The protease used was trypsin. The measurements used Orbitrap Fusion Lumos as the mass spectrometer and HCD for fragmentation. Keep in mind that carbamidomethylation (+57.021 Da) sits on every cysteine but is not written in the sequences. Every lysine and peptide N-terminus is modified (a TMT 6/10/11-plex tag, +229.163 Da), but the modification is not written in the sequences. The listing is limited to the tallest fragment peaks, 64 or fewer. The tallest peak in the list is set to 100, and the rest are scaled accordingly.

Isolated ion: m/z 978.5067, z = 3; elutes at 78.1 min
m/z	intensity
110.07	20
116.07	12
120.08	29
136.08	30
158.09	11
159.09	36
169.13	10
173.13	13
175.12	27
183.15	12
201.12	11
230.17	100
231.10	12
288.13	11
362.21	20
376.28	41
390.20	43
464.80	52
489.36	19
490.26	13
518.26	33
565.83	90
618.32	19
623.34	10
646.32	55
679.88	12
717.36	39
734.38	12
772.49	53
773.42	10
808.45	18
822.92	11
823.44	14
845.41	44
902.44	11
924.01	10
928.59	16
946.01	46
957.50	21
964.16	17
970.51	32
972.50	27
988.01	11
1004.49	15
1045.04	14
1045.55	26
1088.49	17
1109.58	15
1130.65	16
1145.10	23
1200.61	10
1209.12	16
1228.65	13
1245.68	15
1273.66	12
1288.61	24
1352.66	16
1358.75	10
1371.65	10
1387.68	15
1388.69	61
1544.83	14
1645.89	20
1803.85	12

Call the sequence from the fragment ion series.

The precursor at m/z 978.5067 with charge 3+ has a neutral mass of 2932.498 Da.

y ions read from the C-terminal end; the starting point is water plus a proton (19.018):
y1 376.28: +357.26 = K(+229.16)
y2 489.36: +113.08 = L/I
y4 772.49: +283.13 = a gap that fits P + W (order open)
y5 928.59: +156.10 = R
y7 1130.65: +202.06 = a gap that fits A + M, or D + S (order open)
y8 1245.68: +115.03 = D
y9 1358.75: +113.07 = L/I
y10 1544.83: +186.08 = W
y11 1645.89: +101.06 = T
From the last y ion to the intact peptide (MH+): 1287.62 = an open gap

Take a proton (1.007) as the start and read the b series from the N-terminus:
b1 390.20: +389.19 = C(+57.02) with the terminal +229.16
b2 518.26: +128.06 = Q
b3 646.32: +128.06 = Q
b4 717.36: +71.04 = A
b5 845.41: +128.05 = Q
b6 902.44: +57.03 = G
b8 1088.49: +186.05 = a gap that fits A + D, or E + G (order open)
b10 1288.61: +200.12 = a gap that fits L/I + S, or T + V (order open)
b 1803.85: +515.24 = an open gap

From these steps alone: CQQAQG<gap 186.05><gap 200.12>TWLD<gap 202.06>R<gap 283.13>LK. L stands for leucine or isoleucine, which have the same mass.

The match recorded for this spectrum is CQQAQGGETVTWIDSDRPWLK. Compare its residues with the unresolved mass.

GE accounts for the 186.05 gap (calc. 186.064).
TV accounts for the 200.12 gap (calc. 200.116).
SD accounts for the 202.06 gap (calc. 202.059).
PW accounts for the 283.13 gap (calc. 283.132).
Whole peptide: calculated 2932.491 Da, measured 2932.498.

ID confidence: high
Peaks accounted for: 230.17 tag ion, 565.83 y_7++, 646.32 b_3, 772.49 y_4, 464.80 y_5++, 845.41 b_5, 390.20 b_1, 376.28 y_1, 717.36 b_4, 159.09 W immonium, 518.26 b_2, 972.50 precursor-H2O+++, 1045.55 y_16++ iso1, 1288.61 b_10, 1645.89 y_11, 362.21 a_1, 489.36 y_2, 618.32 a_3, 1088.49 b_8, 928.59 y_5, 1130.65 y_7, 1245.68 y_8, 1045.04 y_16++, 823.44 y_11++, 1544.83 y_10, 1228.65 y_8-NH3, 173.13 int TV-CO, 490.26 a_2, 231.10 int ET, 1803.85 b_14, 679.88 y_9++, 988.01 y_14++, 902.44 b_6, 201.12 int TV, 288.13 int TW, 1358.75 y_9, 623.34 y_8++, 1371.65 b_11-H2O